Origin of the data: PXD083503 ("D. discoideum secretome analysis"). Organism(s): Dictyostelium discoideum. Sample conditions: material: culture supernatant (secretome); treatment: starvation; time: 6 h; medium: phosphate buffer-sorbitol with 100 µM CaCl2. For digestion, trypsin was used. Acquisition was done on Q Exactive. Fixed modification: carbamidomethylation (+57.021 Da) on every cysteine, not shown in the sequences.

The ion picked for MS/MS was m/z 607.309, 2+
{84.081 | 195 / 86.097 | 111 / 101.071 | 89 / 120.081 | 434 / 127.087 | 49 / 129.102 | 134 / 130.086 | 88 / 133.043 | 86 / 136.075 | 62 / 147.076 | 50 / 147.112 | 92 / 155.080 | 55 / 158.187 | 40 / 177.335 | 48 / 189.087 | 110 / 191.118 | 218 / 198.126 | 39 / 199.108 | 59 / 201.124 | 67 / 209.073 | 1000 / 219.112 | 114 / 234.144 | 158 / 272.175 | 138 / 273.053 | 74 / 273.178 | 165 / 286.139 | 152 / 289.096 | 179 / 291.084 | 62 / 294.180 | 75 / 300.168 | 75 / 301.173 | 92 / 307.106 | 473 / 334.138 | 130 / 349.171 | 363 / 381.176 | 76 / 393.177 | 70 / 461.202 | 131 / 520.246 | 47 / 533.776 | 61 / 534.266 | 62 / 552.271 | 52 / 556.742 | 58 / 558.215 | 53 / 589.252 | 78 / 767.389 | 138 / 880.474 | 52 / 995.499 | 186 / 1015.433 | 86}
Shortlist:
  FADLSKEEFK [0.99]
Modified residues: none
Explained intensity: 32%
Backbone bonds with an ion: 6 of 9
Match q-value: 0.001
Taxon: Dictyostelium discoideum
Residues the ladder does not order: S5-E8
Fragment matches:
84.081 immonium K-NH3
86.097 immonium L/I
120.081 immonium F
129.102 y1-H2O+
130.086 y1-NH3+
147.112 y1+
191.118 a2+
219.112 b2+
294.180 y2+
334.138 b3+
533.776 y9++
767.389 y6+
880.474 y7+
995.499 y8+